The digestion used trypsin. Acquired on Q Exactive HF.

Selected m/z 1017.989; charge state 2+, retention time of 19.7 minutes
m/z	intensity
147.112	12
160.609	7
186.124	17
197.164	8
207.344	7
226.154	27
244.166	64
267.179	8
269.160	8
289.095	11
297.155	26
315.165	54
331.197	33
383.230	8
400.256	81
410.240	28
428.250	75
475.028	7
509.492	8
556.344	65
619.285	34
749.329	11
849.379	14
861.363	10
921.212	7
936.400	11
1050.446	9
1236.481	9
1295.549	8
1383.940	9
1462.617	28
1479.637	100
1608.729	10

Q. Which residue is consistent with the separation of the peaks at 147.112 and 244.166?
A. Here the gap is 97.054, a match for proline (P) with its residue mass of 97.053.

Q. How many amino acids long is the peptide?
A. Length: 19 residues.

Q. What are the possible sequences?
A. KGEIKPSSGTNSTEC(cam)QSPK (0.90); GKEIKPSSGTNSTEC(cam)QSPK (0.05)

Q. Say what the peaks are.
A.
ion	m/z
y1	147.112
b2	186.124
y2-H2O	226.154
y2	244.166
int C(cam)Q	289.095
b3-H2O	297.155
b3	315.165
y3	331.197
a4	400.256
b4-H2O	410.240
b4	428.250
b5	556.344
y5	619.285
y7	849.379
y8	936.400
y9	1050.446
y12	1295.549
y14-NH3	1462.617
y14	1479.637

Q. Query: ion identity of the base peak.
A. The signal at m/z 1479.637 is annotated y14: the last 14 residues (PSSGTNSTECQSPK), charge 1+.